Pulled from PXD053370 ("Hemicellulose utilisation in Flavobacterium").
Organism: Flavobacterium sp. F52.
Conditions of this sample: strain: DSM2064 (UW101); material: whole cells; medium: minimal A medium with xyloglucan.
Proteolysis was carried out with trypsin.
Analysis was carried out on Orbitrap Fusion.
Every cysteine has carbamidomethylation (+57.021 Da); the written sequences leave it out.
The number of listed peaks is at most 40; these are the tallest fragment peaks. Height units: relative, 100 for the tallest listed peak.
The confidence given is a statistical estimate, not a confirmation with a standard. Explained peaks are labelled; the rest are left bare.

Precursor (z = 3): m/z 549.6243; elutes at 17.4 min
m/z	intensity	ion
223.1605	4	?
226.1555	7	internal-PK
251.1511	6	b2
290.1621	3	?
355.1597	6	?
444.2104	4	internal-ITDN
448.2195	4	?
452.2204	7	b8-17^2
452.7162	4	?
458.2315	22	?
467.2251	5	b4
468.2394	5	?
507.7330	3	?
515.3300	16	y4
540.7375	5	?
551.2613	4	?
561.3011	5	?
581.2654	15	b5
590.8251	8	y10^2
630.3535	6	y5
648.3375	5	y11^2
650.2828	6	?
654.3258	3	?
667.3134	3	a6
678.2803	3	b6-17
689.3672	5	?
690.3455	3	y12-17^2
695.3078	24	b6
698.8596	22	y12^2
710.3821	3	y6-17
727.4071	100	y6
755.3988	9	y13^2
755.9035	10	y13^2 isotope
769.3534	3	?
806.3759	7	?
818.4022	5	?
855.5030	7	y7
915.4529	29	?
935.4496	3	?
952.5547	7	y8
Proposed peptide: HITDNNPKPDLNIR (99%)
Chemical formula: C70H115N23O23
Calculated monoisotopic mass: 1645.8536 Da
Error: -1.5 ppm
Share of listed intensity explained: 68%
Bonds covered: 10 of 13
Precursor neutral mass: 1645.851 Da